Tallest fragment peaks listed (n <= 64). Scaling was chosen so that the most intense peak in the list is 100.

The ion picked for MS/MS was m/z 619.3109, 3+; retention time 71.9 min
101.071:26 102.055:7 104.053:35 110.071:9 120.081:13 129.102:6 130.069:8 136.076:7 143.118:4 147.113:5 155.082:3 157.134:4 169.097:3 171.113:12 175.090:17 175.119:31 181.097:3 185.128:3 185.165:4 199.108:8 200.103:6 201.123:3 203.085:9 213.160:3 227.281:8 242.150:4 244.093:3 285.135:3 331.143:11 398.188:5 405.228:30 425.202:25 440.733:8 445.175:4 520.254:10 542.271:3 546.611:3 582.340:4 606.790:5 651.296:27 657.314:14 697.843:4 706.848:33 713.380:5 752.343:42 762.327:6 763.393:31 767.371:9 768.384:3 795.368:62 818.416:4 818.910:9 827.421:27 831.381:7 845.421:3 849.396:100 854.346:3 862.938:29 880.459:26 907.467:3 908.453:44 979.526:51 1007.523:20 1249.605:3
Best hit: MAQLVTELVPTMDMVR, carrying a sodium ion in place of a proton (+21.982 Da) at an undetermined site
Chance of being right: 90%
Observed mass: 1854.911 Da
Peak labels:
* 101.071 = imm. Q
* 104.053 = imm. M
* 171.113 = int PT-CO
* 175.090 = a2
* 175.119 = y1
* 181.097 = int PT-H2O
* 185.165 = int LV-CO
* 199.108 = int PT
* 200.103 = int AQ
* 201.123 = int VT
* 203.085 = b2
* 213.160 = int LV
* 242.150 = int QL
* 331.143 = b3
* 405.228 = y3
* 425.202 = y7^2
* 445.175 = int PTMD
* 520.254 = y4
* 606.790 = y10^2
* 651.296 = y5
* 657.314 = y11^2
* 697.843 = y12-H2O^2
* 706.848 = y12^2
* 752.343 = y6
* 763.393 = y13^2
* 767.371 = a7
* 795.368 = b7
* 818.416 = y14-H2O^2
* 818.910 = y14-NH3^2
* 827.421 = y14^2
* 831.381 = y7-H2O
* 849.396 = y7
* 862.938 = y15^2
* 880.459 = a8
* 908.453 = b8
* 979.526 = a9
* 1007.523 = b9

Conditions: The proteins were cleaved with trypsin. Fragmentation: HCD.